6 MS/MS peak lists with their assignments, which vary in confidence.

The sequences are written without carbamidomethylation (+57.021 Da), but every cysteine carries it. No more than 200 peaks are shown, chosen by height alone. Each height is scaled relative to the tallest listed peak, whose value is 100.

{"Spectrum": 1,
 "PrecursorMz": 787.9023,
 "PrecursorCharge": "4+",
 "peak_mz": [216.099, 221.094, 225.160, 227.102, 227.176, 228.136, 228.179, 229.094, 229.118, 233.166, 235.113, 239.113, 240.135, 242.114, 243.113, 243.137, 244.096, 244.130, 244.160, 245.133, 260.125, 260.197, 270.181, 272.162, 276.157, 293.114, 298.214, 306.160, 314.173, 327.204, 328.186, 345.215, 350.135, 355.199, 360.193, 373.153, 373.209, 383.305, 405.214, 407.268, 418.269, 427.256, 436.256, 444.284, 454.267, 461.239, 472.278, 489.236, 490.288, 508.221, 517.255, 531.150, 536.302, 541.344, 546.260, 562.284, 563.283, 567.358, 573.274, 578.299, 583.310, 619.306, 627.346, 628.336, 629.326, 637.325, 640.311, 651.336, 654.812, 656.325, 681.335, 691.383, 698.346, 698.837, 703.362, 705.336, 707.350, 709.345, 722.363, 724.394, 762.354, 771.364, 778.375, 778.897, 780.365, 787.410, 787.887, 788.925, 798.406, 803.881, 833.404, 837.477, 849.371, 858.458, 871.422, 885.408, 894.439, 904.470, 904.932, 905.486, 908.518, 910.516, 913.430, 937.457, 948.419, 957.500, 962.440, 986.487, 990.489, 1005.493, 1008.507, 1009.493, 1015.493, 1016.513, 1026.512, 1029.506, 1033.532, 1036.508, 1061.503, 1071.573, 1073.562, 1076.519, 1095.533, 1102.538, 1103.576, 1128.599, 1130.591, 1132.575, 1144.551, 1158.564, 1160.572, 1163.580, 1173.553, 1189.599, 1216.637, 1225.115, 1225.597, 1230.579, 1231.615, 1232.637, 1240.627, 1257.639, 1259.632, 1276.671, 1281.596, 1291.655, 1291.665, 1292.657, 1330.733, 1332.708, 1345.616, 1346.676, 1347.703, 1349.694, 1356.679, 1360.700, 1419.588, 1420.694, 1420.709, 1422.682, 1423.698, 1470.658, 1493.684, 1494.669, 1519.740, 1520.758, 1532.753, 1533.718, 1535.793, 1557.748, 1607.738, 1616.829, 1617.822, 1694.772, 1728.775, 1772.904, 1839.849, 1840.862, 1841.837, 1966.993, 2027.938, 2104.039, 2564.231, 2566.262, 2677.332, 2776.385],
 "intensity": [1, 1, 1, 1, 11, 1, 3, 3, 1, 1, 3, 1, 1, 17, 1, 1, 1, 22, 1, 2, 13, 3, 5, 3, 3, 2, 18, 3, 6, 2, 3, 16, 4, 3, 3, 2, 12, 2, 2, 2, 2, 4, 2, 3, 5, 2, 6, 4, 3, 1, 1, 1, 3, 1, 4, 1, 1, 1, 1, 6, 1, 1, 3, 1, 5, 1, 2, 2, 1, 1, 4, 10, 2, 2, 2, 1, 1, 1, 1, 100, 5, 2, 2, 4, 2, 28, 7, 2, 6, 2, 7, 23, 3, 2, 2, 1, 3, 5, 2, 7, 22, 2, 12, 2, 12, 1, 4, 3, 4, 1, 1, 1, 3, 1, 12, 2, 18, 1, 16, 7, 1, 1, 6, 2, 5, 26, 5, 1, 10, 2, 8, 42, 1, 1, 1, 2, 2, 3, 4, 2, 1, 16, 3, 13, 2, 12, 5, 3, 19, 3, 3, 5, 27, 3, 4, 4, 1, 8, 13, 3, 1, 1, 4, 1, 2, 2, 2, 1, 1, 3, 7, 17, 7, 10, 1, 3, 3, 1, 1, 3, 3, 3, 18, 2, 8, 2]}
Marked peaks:
306.160  y2 +MR
490.288  y4 +AI
627.346  y5 +H
314.173  y5^2
724.394  y6 +P
837.477  y7 +L
908.518  y8 +A
1071.573  y9 +Y
536.302  y9^2
1128.599  y10 +G
1257.639  y11 +E
629.326  y11^2
1420.709  y12 +Y
1616.829  y14 +PV
858.458  y15^2 +V
1966.993  y17 +HN
1103.576  y20^2 +GVT[-18.0106]
1189.599  y22^2 +GD
1225.115  y23^2 +A
2564.231  y24 +D
2677.332  y25 +L
2776.385  y26 +V
1016.513  y29^3 +TGI
260.125  b3 +TTG
373.209  b4 +I
472.278  b5 +V
1532.753  b16
1240.627  y11-NH3
242.114  b3-H2O
355.199  b4-H2O
454.267  b5-H2O
567.358  b6-H2O
651.336  b14-H2O^2
1356.679  b27-H2O^2
345.215  a4
444.284  a5
221.094  internal GY
229.118  internal LD
240.135  internal GVT[-18.0106]
245.133  internal IM
270.181  internal GIV
272.162  internal TGI
293.114  internal YE
328.186  internal VLD
350.135  internal YEG
360.193  internal PVY
405.214  internal GYAL
489.236  internal PVYE
546.260  internal PVYEG
1617.822  y14+i
First choice: TTGIVLDAGDGVT[-18.0106]HNVPVYEGYALPHAIMR
Certainty: 50%
Alternative assignments: TTGIVLD[-18.0106]AGDGVTHNVPVYEGYALPHAIMR (confidence 20%); TTGIVLDAGD[-18.0106]GVTHNVPVYEGYALPHAIMR (confidence 20%)
These differ only in where the modification sits.

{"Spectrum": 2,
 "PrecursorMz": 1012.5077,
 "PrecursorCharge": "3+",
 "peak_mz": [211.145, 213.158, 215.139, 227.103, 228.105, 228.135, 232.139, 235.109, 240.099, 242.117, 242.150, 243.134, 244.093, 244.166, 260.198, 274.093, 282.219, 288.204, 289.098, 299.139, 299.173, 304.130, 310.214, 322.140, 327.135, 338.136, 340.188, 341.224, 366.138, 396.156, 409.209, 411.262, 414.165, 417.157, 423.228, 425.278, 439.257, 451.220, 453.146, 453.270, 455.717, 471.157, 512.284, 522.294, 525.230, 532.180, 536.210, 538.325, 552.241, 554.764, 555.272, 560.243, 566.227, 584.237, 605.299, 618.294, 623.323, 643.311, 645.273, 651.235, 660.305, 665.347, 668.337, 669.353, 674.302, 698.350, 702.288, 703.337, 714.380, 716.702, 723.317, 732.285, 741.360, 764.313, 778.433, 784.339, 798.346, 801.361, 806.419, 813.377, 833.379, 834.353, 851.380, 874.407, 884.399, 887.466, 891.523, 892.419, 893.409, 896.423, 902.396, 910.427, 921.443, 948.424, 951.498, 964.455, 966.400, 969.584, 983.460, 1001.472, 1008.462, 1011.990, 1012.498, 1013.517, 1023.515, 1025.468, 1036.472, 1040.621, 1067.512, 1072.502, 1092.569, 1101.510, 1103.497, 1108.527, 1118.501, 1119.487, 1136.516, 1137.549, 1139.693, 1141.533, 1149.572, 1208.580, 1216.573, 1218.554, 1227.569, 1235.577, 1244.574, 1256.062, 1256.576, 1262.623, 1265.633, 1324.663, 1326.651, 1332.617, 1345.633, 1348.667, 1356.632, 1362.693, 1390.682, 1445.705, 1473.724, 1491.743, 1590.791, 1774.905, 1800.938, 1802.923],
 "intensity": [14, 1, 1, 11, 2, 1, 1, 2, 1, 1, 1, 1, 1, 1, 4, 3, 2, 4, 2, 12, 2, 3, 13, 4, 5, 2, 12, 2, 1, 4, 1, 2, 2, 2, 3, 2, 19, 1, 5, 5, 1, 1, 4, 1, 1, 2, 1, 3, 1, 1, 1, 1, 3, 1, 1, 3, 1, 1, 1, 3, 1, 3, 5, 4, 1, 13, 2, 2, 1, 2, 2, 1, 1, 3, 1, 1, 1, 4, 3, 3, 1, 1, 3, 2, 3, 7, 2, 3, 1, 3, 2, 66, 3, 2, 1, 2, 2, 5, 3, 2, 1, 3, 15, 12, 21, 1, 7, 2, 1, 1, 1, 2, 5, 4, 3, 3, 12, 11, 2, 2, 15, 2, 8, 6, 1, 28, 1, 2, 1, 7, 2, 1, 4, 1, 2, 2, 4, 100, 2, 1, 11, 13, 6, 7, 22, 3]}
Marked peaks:
260.198  y2 +LK
512.284  y4 +HD
698.350  y6 +GE
813.377  y7 +D
910.427  y8 +P
455.717  y8^2
1023.515  y9 +L
1265.633  y11 +EI
1362.693  y12 +P
1491.743  y13 +E
1590.791  y14 +V
1800.938  y16 +PI
235.109  b2 +YA
322.140  b3 +S
723.317  b6 +ICQ
851.380  b7 +Q
966.400  b8 +N[+0.9840]
1136.516  b10 +GI
1235.577  b11 +V
1332.617  b12 +P
1445.705  b13 +I
623.323  y5-H2O
892.419  y8-H2O
893.409  y8-NH3
1473.724  y13-H2O
1348.667  y24-H2O^2
304.130  b3-H2O
834.353  b7-NH3
1118.501  b10-H2O
1119.487  b10-NH3
1218.554  b11-NH3
211.145  internal PI
213.158  internal IV
215.139  internal EI-CO
227.103  internal EP
243.134  internal EI
244.093  internal QN[+0.9840]
289.098  internal CQ
310.214  internal IVP
340.188  internal PEI
417.157  internal CQQ
439.257  internal PIVE
453.270  internal PEIL
532.180  internal CQQN[+0.9840]
536.210  internal PDGEH
651.235  internal PDGEHD
665.347  internal PIVEPE
228.105  internal EP+i
First choice: YASICQQN[+0.9840]GIVPIVEPEILPDGEHDLK
Certainty: 98%
Alternative assignments: none
Mods: deamidation on N8; Precursor mass error: +1.8 ppm; Intensity explained: 61%; Bond coverage: 18 of 26

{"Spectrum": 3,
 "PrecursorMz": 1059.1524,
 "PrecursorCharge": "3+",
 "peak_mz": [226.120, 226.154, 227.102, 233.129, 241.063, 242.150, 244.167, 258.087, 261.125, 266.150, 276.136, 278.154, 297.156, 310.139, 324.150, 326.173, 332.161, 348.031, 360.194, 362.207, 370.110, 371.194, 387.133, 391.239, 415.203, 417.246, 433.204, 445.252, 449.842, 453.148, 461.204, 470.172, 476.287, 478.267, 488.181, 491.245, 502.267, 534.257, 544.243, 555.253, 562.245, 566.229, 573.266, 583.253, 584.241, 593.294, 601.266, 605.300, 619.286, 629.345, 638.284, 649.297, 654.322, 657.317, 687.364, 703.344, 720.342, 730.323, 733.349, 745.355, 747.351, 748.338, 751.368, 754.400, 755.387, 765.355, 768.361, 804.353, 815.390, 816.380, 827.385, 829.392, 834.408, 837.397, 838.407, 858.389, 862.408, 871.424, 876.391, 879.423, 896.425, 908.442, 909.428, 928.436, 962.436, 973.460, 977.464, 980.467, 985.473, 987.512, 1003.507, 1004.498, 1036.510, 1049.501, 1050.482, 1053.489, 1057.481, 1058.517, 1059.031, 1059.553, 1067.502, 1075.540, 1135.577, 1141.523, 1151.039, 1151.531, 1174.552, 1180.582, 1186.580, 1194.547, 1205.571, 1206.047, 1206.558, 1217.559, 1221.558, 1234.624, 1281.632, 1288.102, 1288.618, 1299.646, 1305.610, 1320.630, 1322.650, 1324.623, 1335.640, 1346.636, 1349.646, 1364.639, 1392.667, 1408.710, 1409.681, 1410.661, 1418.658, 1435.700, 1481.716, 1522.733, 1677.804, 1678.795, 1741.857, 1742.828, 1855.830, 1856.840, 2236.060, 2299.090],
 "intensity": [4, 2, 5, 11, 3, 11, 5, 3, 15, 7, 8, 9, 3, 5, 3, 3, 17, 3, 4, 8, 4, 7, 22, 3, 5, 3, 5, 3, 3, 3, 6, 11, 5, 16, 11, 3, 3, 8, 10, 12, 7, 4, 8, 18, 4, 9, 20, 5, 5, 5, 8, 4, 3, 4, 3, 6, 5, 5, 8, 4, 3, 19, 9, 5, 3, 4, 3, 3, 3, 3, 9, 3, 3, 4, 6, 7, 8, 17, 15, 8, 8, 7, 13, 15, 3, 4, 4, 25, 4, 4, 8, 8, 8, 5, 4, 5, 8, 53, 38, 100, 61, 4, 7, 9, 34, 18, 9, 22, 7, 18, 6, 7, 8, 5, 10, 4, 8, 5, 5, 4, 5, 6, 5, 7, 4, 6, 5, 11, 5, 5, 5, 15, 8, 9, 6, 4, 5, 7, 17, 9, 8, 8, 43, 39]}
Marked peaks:
278.154  y2 +MK
391.239  y3 +I
478.267  y4 +S
593.294  y5 +N[+0.9840]
297.156  y5^2
827.385  y7 +AY
928.436  y8 +T
1057.481  y9 +E
1194.547  y10 +H
654.322  y11^2 +I
1364.639  y12 +G
1435.700  y13 +A
1522.733  y14 +S
1855.830  y17 +GM[+15.9949]E
1288.102  y23^2
258.087  b2 +CP
387.133  b3 +E
488.181  b4 +T
601.266  b5 +L
748.338  b6 +F
876.391  b7 +Q
973.460  b8 +P
1320.630  b11 +SFI
261.125  y2-NH3
1346.636  y12-H2O
1418.658  y13-NH3
1049.501  y19-H2O^2
2236.060  y21-CH4SO
1141.523  y21-H2O^2
1205.571  y22-H2O^2
1206.047  y22-NH3^2
1335.640  y24-H2O^2
470.172  b4-H2O
583.253  b5-H2O
730.323  b6-H2O
858.389  b7-H2O
573.266  a5
720.342  a6
1053.489  prec-NH3^3
242.150  internal AGI
332.161  internal PSF
362.207  internal TLF
502.267  internal PSFIG
649.297  internal PSFIGM[+15.9949]
1206.558  y22-NH3^2+i
1856.840  y17+i
First choice: CPETLFQPSFIGM[+15.9949]ESAGIHETAYN[+0.9840]SIMK
Certainty: 98%
Alternative assignments: none
Mods: oxidation on M13 and deamidation on N24; Precursor mass error: +0.2 ppm; Intensity explained: 33%; Bond coverage: 20 of 27; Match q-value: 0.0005

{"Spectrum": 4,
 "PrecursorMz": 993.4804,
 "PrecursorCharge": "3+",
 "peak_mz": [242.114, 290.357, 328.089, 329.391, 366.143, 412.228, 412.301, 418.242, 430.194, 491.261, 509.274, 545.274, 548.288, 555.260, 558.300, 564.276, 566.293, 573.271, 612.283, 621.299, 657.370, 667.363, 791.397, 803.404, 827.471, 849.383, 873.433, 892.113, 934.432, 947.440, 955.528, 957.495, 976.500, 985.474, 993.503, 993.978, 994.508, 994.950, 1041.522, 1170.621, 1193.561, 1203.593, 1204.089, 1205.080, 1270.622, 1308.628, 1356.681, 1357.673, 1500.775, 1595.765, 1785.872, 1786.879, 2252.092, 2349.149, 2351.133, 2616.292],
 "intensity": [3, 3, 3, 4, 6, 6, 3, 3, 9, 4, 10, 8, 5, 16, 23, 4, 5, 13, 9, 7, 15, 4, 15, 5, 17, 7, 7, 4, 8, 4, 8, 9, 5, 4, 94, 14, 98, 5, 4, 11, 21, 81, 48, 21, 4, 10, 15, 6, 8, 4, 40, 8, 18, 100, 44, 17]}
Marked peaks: none made
First choice: unassigned

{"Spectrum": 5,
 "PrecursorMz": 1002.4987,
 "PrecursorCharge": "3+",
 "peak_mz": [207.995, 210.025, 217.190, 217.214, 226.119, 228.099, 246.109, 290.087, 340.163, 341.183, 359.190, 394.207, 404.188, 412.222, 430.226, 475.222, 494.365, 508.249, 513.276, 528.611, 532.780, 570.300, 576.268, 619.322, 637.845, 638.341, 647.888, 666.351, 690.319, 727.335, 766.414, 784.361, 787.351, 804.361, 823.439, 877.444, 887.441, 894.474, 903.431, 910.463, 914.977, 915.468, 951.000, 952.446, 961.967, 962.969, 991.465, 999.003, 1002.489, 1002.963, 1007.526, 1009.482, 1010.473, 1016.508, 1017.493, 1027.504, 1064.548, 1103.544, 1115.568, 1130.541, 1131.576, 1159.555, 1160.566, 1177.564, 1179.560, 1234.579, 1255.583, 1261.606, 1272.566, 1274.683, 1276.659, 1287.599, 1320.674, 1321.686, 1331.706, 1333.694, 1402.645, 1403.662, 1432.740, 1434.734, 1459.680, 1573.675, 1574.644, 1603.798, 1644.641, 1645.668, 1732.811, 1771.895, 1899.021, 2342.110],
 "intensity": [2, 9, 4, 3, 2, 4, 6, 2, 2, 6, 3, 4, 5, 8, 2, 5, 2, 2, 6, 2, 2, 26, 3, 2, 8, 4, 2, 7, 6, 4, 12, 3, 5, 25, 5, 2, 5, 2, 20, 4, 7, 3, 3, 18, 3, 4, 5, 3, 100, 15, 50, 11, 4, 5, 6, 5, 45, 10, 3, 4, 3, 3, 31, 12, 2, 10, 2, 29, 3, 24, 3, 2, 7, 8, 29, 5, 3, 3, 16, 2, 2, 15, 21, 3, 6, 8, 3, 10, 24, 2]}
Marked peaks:
513.276  y5
570.300  y6 +G
766.414  y8 +PV
823.439  y9 +G
412.222  y9^2
910.463  y10 +S
1007.526  y11 +P
1064.548  y12 +G
532.780  y12^2
1274.683  y14 +PL
637.845  y14^2
1331.706  y15 +G
666.351  y15^2
1432.740  y16 +T
1603.798  y18 +GN
1771.895  y20 +PA
914.977  y21^2 +G
999.003  y23^2 +PA
1027.504  y24^2 +G
1261.606  y30^2
727.335  b9
784.361  b10 +G
952.446  b12 +PA
1009.482  b13 +G
1177.564  b15 +PA
1234.579  b16 +G
1402.645  b18 +PA
1459.680  b19 +G
877.444  y20-H2O^2
1131.576  y27-NH3^2
991.465  b13-H2O
1159.555  b15-H2O
962.969  b24-NH3^2
1160.566  b29-NH3^2
226.119  internal AGP
340.163  internal PAGN
341.183  internal SGPV
394.207  internal PAGPA
638.341  y14^2+i
First choice: GP[+15.9949]AGGKGDAGPAGPAGPAGNTGPLGPSGPVGPP[+15.9949]GAR
Certainty: 45%
Alternative assignments: GPAGGKGDAGP[+15.9949]AGPAGPAGNTGPLGPSGPVGPP[+15.9949]GAR (confidence 5%)
These differ only in where the modification sits.

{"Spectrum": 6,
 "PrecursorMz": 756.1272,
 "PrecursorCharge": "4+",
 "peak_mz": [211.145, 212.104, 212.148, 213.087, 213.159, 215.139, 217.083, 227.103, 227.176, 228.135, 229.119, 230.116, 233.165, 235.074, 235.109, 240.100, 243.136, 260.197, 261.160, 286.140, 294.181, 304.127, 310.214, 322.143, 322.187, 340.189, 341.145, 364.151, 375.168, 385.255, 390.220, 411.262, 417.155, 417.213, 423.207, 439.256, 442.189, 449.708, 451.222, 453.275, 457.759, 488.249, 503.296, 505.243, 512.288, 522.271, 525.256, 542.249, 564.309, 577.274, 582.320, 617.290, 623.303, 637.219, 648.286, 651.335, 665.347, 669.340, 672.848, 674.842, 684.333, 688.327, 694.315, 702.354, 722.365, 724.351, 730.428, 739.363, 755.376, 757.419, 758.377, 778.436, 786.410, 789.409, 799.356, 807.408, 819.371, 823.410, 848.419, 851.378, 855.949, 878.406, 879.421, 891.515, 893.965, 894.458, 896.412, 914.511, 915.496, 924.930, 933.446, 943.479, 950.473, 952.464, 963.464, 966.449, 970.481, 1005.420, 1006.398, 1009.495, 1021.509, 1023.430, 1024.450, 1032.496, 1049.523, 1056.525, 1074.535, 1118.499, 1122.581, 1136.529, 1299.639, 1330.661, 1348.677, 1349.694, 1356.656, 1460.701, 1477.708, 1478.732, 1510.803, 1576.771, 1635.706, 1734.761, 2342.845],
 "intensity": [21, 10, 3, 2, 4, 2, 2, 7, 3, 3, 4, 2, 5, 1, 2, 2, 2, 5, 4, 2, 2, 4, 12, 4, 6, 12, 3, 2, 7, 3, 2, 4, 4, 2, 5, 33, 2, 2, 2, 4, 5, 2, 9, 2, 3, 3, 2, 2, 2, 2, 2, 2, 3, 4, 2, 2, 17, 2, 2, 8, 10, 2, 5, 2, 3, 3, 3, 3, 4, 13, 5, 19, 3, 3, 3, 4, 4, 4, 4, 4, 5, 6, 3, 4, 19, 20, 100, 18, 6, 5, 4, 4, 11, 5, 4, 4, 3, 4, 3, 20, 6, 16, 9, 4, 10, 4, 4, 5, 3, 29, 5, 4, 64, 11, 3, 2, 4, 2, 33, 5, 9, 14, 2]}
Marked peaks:
260.197  y2 +LK
512.288  y4 +HD
684.333  y6 +GD
799.356  y7 +D
896.412  y8 +P
1009.495  y9 +L
505.243  y9^2
1122.581  y10 +I
1348.677  y12 +PE
674.842  y12^2
1477.708  y13 +E
739.363  y13^2
1576.771  y14 +V
893.965  y16^2 +PI
235.109  b2 +YA
322.143  b3 +S
851.378  b7
1023.430  b9 +N[+0.9840]G
878.406  y8-H2O
1330.661  y12-H2O
1460.701  y13-NH3
304.127  b3-H2O
417.213  b4-H2O
1005.420  b9-H2O
1006.398  b9-NH3
1118.499  b10-H2O
286.140  internal N[+0.9840]GL
310.214  internal LVP
340.189  internal PEI
417.155  internal CQQ
439.256  internal PIVE
453.275  internal PEIL
637.219  internal PDGDHD
665.347  internal PIVEPE
First choice: YASICQQN[+0.9840]GLVPIVEPEILPDGDHDLK
Certainty: 85%
Alternative assignments: none
Mods: deamidation on N8; Precursor mass error: -0.1 ppm; Intensity explained: 45%; Bond coverage: 15 of 26

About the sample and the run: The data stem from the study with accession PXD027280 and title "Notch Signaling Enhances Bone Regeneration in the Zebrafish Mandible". Biological source: Danio rerio. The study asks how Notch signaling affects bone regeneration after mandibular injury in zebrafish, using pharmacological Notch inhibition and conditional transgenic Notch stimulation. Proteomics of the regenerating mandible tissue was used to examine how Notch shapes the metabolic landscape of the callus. Proteins were cut into peptides with trypsin. Source instrument: Q Exactive HF. Charge deconvolution was applied to those fragments whose charge was readable.